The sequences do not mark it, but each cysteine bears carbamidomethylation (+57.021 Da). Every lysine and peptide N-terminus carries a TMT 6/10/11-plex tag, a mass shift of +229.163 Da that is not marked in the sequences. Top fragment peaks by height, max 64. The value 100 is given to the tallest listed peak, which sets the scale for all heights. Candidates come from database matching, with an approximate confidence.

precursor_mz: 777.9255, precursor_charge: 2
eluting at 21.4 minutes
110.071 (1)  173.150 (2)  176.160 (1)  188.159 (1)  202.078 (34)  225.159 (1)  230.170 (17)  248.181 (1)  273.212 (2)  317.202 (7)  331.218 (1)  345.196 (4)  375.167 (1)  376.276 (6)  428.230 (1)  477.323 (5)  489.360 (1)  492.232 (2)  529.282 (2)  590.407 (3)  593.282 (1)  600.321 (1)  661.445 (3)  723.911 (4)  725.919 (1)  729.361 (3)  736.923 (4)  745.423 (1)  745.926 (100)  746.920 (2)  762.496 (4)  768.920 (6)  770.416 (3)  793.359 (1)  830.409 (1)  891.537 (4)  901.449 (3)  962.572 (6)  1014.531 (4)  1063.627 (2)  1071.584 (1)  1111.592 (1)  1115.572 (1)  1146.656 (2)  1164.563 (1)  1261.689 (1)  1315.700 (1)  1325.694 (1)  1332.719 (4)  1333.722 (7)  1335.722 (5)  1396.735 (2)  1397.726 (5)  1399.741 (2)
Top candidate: DM[Oxidation]TAETAITK
Estimated confidence: 99%
Modifications: oxidation on M2; Elemental formula: C60[13C]8H117N13[15N]2O23S; Mass error: -0.8 ppm; Cleavages seen: 9 of 9; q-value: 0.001; Order not shown by the fragments: none
Matched peaks:
m/z 230.170: cleaved tag
m/z 317.202: a1
m/z 345.196: b1
m/z 376.276: y1
m/z 477.323: y2
m/z 492.232: b2
m/z 529.282: b3-64
m/z 590.407: y3
m/z 593.282: b3
m/z 600.321: b4-64
m/z 661.445: y4
m/z 729.361: b5-64
m/z 745.926: precursor-64(2+)
m/z 762.496: y5
m/z 768.920: precursor-18(2+)
m/z 793.359: b5
m/z 830.409: b6-64
m/z 891.537: y6
m/z 901.449: b7-64
m/z 962.572: y7
m/z 1014.531: b8-64
m/z 1063.627: y8
m/z 1115.572: b9-64
m/z 1146.656: y9-64

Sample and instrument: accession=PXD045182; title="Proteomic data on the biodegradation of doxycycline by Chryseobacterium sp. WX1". Sample from Chryseobacterium sp. P567. Conditions of this sample: strain: WX1; material: cells; time: 24 h; medium: doxycycline degradation medium. The protease used was trypsin. Mass spectrometer Orbitrap Exploris 480, fragmentation HCD.